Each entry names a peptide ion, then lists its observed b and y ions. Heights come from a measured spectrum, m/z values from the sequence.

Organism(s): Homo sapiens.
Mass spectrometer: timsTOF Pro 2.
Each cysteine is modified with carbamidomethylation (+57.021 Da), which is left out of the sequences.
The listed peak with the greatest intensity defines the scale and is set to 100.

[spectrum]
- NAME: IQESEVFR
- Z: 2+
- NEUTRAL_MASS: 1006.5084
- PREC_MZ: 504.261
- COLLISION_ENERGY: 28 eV
m/z (Th) | Rel. Int. | annotation
:--- | :--- | :---
322.187 | 33 | y(2)
371.193 | 20 | b(3)
421.256 | 19 | y(3)
550.298 | 22 | y(4)
587.267 | 18 | b(5)
637.330 | 50 | y(5)
766.373 | 100 | y(6)
894.432 | 39 | y(7)

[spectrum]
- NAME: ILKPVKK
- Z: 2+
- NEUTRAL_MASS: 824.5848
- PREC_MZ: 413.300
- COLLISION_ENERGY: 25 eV
m/z (Th) | Rel. Int. | annotation
:--- | :--- | :---
227.175 | 9 | b(2)
275.208 | 6 | y(2)
374.276 | 5 | y(3)
452.323 | 7 | b(4)
471.329 | 100 | y(4)
551.392 | 4 | b(5)
599.424 | 51 | y(5)
679.487 | 8 | b(6)
712.508 | 48 | y(6)

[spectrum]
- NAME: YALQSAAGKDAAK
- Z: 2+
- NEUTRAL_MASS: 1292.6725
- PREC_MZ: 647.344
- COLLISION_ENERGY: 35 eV
m/z (Th) | Rel. Int. | annotation
:--- | :--- | :---
235.108 | 79 | b(2)
563.282 | 25 | b(5)
660.367 | 17 | y(7)
731.405 | 23 | y(8)
818.437 | 100 | y(9)
946.495 | 19 | y(10)
1005.500 | 31 | b(10)
1130.616 | 15 | y(12)

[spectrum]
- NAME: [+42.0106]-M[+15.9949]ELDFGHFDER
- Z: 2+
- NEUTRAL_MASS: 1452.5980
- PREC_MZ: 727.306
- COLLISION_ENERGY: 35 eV
m/z (Th) | Rel. Int. | annotation
:--- | :--- | :---
304.162 | 91 | y(2)
319.096 | 42 | b(2)
419.188 | 18 | y(3)
432.180 | 98 | b(3)
547.207 | 51 | b(4)
566.257 | 69 | y(4)
694.275 | 30 | b(5)
703.316 | 32 | y(5)
751.297 | 9 | b(6)
760.337 | 100 | y(6)
888.356 | 25 | b(7)
907.406 | 42 | y(7)
1022.433 | 57 | y(8)
1035.424 | 20 | b(8)
1135.517 | 11 | y(9)
1150.451 | 35 | b(9)
1264.559 | 15 | y(10)
1279.494 | 13 | b(10)

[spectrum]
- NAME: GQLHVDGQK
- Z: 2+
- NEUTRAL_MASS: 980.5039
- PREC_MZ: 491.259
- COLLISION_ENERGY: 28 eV
m/z (Th) | Rel. Int. | annotation
:--- | :--- | :---
275.171 | 15 | y(2)
299.171 | 23 | b(3)
332.193 | 39 | y(3)
436.230 | 19 | b(4)
447.220 | 21 | y(4)
535.299 | 26 | b(5)
546.288 | 38 | y(5)
650.326 | 42 | b(6)
683.347 | 100 | y(6)
707.347 | 27 | b(7)
796.431 | 25 | y(7)
835.406 | 19 | b(8)

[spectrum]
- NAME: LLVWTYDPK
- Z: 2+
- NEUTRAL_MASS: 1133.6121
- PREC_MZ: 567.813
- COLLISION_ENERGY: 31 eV
m/z (Th) | Rel. Int. | annotation
:--- | :--- | :---
227.175 | 93 | b(2)
244.166 | 7 | y(2)
326.244 | 42 | b(3)
359.193 | 90 | y(3)
512.323 | 7 | b(4)
522.256 | 61 | y(4)
613.371 | 46 | b(5)
623.304 | 22 | y(5)
809.383 | 100 | y(6)
891.461 | 10 | b(7)
908.451 | 76 | y(7)
988.514 | 23 | b(8)
1021.535 | 26 | y(8)

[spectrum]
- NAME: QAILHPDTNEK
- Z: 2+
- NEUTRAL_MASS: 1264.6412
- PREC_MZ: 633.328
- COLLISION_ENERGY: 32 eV
m/z (Th) | Rel. Int. | annotation
:--- | :--- | :---
200.103 | 20 | b(2)
276.155 | 7 | y(2)
313.187 | 22 | b(3)
390.198 | 9 | y(3)
426.271 | 6 | b(4)
491.246 | 26 | y(4)
563.330 | 47 | b(5)
606.273 | 18 | y(5)
703.326 | 100 | y(6)
775.410 | 11 | b(7)
840.385 | 46 | y(7)
876.457 | 7 | b(8)
953.469 | 18 | y(8)
990.500 | 18 | b(9)
1066.553 | 19 | y(9)
1119.543 | 3 | b(10)
1137.590 | 4 | y(10)

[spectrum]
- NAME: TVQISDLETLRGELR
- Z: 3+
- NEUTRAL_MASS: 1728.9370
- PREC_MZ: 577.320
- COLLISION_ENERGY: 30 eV
m/z (Th) | Rel. Int. | annotation
:--- | :--- | :---
288.203 | 7 | y(2)
329.182 | 19 | b(3)
422.754 | 10 | y(7)++
442.266 | 4 | b(4)
474.267 | 3 | y(4)
487.275 | 16 | y(8)++
529.298 | 4 | b(5)
543.817 | 26 | y(9)++
601.330 | 14 | y(10)++
630.368 | 9 | y(5)
644.325 | 1 | b(6)
644.846 | 69 | y(11)++
701.388 | 54 | y(12)++
757.409 | 11 | b(7)
765.418 | 100 | y(13)++
814.952 | 5 | y(14)++
844.500 | 6 | y(7)

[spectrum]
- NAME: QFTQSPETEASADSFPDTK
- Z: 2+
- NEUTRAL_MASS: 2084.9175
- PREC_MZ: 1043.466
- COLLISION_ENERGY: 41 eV
m/z (Th) | Rel. Int. | annotation
:--- | :--- | :---
248.160 | 36 | y(2)
276.134 | 72 | b(2)
460.240 | 36 | y(4)
505.241 | 80 | b(4)
592.273 | 100 | b(5)
607.309 | 55 | y(5)
689.325 | 49 | b(6)
694.341 | 61 | y(6)
809.368 | 83 | y(7)
880.405 | 38 | y(8)
967.437 | 64 | y(9)
1038.474 | 42 | y(10)
1048.458 | 59 | b(9)
1167.516 | 52 | y(11)
1581.692 | 45 | y(15)

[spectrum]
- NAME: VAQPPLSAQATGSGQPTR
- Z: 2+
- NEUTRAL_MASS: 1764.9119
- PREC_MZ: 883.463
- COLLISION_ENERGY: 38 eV
m/z (Th) | Rel. Int. | annotation
:--- | :--- | :---
299.171 | 93 | b(3)
373.219 | 32 | y(3)
558.299 | 100 | y(5)
606.361 | 28 | b(6)
764.430 | 50 | b(8)
803.401 | 78 | y(8)
874.438 | 29 | y(9)
892.489 | 27 | b(9)
963.526 | 67 | b(10)
1002.496 | 65 | y(10)
1064.573 | 27 | b(11)
1073.533 | 29 | y(11)
1160.565 | 51 | y(12)
1370.702 | 12 | y(14)
1393.707 | 100 | b(15)
1467.755 | 55 | y(15)

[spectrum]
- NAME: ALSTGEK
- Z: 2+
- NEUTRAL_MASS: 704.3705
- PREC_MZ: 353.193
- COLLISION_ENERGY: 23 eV
m/z (Th) | Rel. Int. | annotation
:--- | :--- | :---
276.155 | 2 | y(2)
333.177 | 17 | y(3)
434.225 | 20 | y(4)
521.257 | 100 | y(5)
634.341 | 23 | y(6)

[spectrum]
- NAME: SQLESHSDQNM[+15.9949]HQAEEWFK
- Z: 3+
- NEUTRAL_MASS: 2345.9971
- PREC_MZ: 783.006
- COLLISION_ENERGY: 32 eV
m/z (Th) | Rel. Int. | annotation
:--- | :--- | :---
329.182 | 89 | b(3)
458.225 | 76 | b(4)
480.261 | 70 | y(3)
668.293 | 70 | y(10)++
682.315 | 59 | b(6)
732.322 | 70 | y(11)++
769.348 | 33 | b(7)
809.383 | 13 | y(6)
833.352 | 57 | y(13)++
869.858 | 57 | b(15)++
884.374 | 74 | b(8)
937.441 | 51 | y(7)
945.397 | 71 | y(15)++
1009.919 | 100 | y(16)++
1012.433 | 66 | b(9)
1027.419 | 33 | b(17)++
1066.461 | 74 | y(17)++
1100.953 | 43 | b(18)++

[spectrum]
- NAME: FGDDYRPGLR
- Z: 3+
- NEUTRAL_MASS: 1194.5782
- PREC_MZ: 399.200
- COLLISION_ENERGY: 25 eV
m/z (Th) | Rel. Int. | annotation
:--- | :--- | :---
288.203 | 17 | y(2)
299.693 | 25 | y(5)++
345.224 | 26 | y(3)
381.224 | 38 | y(6)++
438.738 | 37 | y(7)++
442.277 | 62 | y(4)
496.251 | 23 | y(8)++
524.762 | 100 | y(9)++

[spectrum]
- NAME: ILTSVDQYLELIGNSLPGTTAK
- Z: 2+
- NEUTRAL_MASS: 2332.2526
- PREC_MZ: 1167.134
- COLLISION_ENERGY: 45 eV
m/z (Th) | Rel. Int. | annotation
:--- | :--- | :---
218.150 | 64 | y(2)
319.198 | 43 | y(3)
574.320 | 80 | y(6)
687.404 | 67 | y(7)
920.472 | 40 | b(8)
945.500 | 100 | y(10)
1033.556 | 32 | b(9)
1058.584 | 66 | y(11)
1162.599 | 54 | b(10)
1171.668 | 48 | y(12)
1275.683 | 11 | b(11)
1388.767 | 45 | b(12)